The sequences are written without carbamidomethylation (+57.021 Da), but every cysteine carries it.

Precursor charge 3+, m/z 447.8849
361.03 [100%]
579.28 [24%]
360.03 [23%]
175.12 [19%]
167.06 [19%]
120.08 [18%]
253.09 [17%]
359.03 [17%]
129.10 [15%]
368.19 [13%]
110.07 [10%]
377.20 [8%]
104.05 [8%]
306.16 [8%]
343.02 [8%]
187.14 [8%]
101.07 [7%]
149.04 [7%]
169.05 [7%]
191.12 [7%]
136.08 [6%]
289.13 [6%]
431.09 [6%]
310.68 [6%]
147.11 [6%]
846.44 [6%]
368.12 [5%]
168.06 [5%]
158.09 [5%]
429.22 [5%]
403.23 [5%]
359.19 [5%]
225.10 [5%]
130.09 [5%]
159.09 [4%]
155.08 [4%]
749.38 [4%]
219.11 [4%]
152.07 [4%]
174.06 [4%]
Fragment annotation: 175.12 [y1 +R], 306.16 [y2 +M], 377.20 [y3 +A], 579.28 [y5 +MA], 749.38 [y7 +GI], 846.44 [y8 +P], 253.09 [b2 +DH], 368.12 [b3 +D], 158.09 [y1-NH3], 289.13 [y2-NH3], 359.19 [y3-H2O], 225.10 [a2], 104.05 [immonium M], 110.07 [immonium H]
Sequence: DHDKPGIMAAMR - 0.99
Chemical formula: C55H92N18O17S2
Calculated mass: 1340.6329 Da
Share of listed intensity explained: 30%
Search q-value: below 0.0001
Source protein: Chitooligosaccharide deacetylase (Pden_3795, A1B8L7)
Protein positions: 426-437
Observed mass: 1340.633 Da

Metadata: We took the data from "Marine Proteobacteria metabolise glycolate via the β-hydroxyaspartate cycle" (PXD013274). Taxon: Paracoccus denitrificans PD1222. Conditions of this sample: strain: PD1222; material: cells; time: mid-exponential phase; extract: SDS lysate, tryptic peptides (SP3). Digestion enzyme: trypsin. MS used: Q Exactive.